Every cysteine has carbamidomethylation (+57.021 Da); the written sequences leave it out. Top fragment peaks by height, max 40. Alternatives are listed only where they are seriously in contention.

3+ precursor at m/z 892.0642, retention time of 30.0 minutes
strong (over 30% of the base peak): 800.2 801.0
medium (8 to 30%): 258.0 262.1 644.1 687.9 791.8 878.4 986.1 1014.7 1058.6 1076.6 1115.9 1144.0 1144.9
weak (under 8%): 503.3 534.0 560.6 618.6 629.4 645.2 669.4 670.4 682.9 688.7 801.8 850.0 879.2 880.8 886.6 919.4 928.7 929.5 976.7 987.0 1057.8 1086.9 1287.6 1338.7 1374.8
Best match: AGEMGGGSGNTGVPGASPAAEGNKN(+0.98)QDSR - 0.40; else AGEMGGGSGNTGVPGASPAAEGN(+0.98)KNQDSR - 0.35; else AGEMGGGSGNTGVPGASPAAEGNKNQ(+0.98)DSR - 0.15
These differ only in where the modification sits.
Precursor neutral mass: 2673.171 Da
Fragment assignments, assuming the first: y(2) +SR = 262.1 | y(12) = 1287.6 | y(13) +S = 1374.8 | y(13)(2+) = 687.9 | y(16)(2+) +PGA = 800.2 | y(16)(3+) = 534.0 | y(17)(2+) +V = 850.0 | y(20)(2+) +NTG = 986.1 | y(21)(2+) +G = 1014.7 | y(25)(2+) = 1144.0 | b(3) +AGE = 258.0 | b(6) +MGG = 503.3 | b(25)-H2O(2+) = 1076.6 | y(16)-NH3(2+) or y(16)-H2O(2+) = 791.8 | y(18)(2+) or b(21)(2+) = 878.4

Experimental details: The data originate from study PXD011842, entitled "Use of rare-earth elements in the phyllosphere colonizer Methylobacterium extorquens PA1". The sample comes from Methylorubrum extorquens PA1. Sample details: strain: PA1; material: bacterial cells. Digestion enzyme: trypsin. Recorded with HCD fragmentation (instrument: Orbitrap Fusion). Low-resolution MS/MS; allow 0.5 m/z on fragment masses.